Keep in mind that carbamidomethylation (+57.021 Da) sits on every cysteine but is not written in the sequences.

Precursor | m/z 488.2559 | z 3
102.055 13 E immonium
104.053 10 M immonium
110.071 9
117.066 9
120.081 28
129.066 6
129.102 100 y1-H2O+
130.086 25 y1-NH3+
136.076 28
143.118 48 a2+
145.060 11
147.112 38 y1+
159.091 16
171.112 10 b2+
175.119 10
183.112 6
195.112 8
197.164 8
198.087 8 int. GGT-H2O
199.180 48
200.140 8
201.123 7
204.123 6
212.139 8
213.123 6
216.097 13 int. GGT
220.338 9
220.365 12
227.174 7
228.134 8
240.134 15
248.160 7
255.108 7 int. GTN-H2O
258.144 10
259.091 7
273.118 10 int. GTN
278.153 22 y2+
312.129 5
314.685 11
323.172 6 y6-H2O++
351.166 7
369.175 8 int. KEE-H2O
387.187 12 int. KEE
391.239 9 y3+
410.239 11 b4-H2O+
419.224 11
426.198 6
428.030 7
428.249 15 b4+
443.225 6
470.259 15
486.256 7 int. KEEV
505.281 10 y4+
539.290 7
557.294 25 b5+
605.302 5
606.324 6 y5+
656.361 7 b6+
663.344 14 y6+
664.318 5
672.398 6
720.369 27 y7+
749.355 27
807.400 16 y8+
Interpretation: GIKEEVSGGTNLMK
Estimated probability: 99%
Molecular formula: C61H107N17O22S | Calculated mass: 1461.7497 Da | Precursor mass error: -2.6 ppm | Intensity explained: 54% | Source protein: Pyruvate kinase (PF3D7_0626800, C6KTA4) | Residues: 493-506 | Measured neutral mass: 1461.746 Da | Specificity: one end was not made by the enzyme | Order not fixed by the main ion series: G1-I2, K3-E4

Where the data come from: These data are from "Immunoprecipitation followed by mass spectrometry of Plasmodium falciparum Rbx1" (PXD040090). Taxon: Plasmodium falciparum 3D7. Interaction partners of the Plasmodium falciparum RING-box protein Rbx1 were identified by Myc-Trap immunoprecipitation from parasites episomally expressing myc-tagged PfRbx1. Wild type D10 parasites processed the same way served as the control, with three experiments each. Experimental condition: genotype: episomal PfRbx1-myc expression; treatment: Myc-Trap immunoprecipitation; extract: anti-Myc immunoprecipitate eluate. The digesting enzyme was trypsin. Spectra were acquired by HCD fragmentation; the instrument was Q Exactive HF.